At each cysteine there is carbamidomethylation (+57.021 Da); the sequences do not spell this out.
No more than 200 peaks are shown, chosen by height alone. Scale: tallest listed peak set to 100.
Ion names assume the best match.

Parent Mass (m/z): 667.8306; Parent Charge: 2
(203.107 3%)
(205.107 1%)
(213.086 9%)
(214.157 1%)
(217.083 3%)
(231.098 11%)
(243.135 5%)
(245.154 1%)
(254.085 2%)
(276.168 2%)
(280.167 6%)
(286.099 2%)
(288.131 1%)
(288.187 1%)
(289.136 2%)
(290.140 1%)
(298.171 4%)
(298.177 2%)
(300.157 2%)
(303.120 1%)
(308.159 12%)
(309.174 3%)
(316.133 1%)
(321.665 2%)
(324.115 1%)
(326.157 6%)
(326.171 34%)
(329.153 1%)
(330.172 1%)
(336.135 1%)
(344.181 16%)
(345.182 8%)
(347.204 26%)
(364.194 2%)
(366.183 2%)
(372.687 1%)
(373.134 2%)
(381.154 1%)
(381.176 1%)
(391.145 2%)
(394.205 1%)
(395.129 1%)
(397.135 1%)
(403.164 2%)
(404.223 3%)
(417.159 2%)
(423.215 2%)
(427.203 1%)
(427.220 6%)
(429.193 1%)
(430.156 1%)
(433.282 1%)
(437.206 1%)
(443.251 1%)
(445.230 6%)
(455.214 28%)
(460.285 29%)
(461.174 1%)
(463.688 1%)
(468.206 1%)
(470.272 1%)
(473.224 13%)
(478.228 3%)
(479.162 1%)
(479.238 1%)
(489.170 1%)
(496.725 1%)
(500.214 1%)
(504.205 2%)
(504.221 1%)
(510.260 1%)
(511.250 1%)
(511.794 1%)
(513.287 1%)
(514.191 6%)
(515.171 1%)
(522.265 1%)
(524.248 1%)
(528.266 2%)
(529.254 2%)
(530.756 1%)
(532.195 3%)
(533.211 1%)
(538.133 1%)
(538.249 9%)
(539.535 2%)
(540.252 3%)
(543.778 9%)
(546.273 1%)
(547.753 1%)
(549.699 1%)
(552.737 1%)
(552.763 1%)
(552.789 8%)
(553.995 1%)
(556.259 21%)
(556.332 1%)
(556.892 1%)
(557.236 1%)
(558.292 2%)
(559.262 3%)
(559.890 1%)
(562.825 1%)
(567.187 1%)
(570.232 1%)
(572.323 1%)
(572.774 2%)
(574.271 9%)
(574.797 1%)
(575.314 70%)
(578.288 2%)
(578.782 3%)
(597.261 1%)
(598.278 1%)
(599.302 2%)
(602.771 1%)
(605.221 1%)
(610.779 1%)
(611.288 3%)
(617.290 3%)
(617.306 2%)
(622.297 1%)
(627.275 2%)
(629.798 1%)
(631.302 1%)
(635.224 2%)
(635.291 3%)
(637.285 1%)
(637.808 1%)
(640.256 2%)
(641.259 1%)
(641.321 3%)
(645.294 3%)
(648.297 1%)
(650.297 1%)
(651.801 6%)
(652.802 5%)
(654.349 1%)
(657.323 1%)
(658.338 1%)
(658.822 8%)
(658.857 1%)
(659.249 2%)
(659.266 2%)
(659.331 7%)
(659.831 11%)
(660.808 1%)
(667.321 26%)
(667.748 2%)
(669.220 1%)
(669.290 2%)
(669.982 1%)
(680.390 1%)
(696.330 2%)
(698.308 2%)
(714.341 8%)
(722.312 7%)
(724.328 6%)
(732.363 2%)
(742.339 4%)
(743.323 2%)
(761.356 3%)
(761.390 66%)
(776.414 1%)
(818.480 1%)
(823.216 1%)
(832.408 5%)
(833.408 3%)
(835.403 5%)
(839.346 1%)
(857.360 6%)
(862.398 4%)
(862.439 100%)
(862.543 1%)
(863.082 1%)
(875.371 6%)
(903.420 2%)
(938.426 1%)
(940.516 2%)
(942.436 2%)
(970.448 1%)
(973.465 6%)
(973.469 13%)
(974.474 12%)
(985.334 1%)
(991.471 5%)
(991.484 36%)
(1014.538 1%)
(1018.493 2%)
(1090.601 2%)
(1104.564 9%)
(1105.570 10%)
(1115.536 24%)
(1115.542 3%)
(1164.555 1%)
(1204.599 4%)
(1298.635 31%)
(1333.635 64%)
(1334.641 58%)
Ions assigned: 862.439 (y7), 575.314 (y5), 761.390 (y6), 991.484 (y8), 326.171 (b3-18), 460.285 (y4), 455.214 (b4-18), 347.204 (y3), 556.259 (b5-18), 344.181 (b3), 473.224 (b4), 973.469 (y8-18), 974.474 (y8-18 13C), 231.098 (b2), 1105.570 (y9 13C), 574.271 (b5), 1104.564 (y9), 213.086 (b2-18), 543.778 (y9-18^2), 552.789 (y9^2), 658.822 (precursor-18^2), 345.182 (b3 13C), 857.360 (b7-18), 445.230 (a4), 875.371 (b7), 243.135 (LE internal), 742.339 (b6-18), 558.292 (y5-17), 300.157 (DIA internal), 276.168 (y2), 423.215 (y7-17^2), 403.164 (TWD internal), 330.172 (y3-17), 546.273 (a5), 970.448 (b8-18), 372.687 (y6-17^2)
Match: ETLETWDIATR
ID confidence: high
Lower-ranked matches: -
Modifications: none
Elemental formula: C58H91N15O21
Monoisotopic mass: 1333.6514 Da
Intensity explained: 52%
Bonds covered: 8 of 10
Protein: Alpha-2-macroglobulin domain protein (Amuc_1565, B2ULJ9)
Taxon: Akkermansia muciniphila
Apparently also in the isolation window: SMPWAMNNINR (2+, m/z 667.31): 316.133 (b3), 832.408 (y7), 1018.493 (y8), 1115.542 (y9)

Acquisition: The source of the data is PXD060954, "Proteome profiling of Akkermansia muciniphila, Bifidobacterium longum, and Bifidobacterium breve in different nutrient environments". Organism: Akkermansia muciniphila ATCC BAA-835. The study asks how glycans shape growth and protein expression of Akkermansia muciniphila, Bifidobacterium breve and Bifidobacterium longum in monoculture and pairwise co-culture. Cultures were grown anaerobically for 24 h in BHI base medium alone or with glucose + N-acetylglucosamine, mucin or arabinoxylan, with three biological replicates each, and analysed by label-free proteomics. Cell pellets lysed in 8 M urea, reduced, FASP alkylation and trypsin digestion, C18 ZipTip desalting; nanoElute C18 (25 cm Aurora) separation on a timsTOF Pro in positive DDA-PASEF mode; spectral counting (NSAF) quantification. Protease used: trypsin. The mass spectrometer used for acquisition was timsTOF Pro.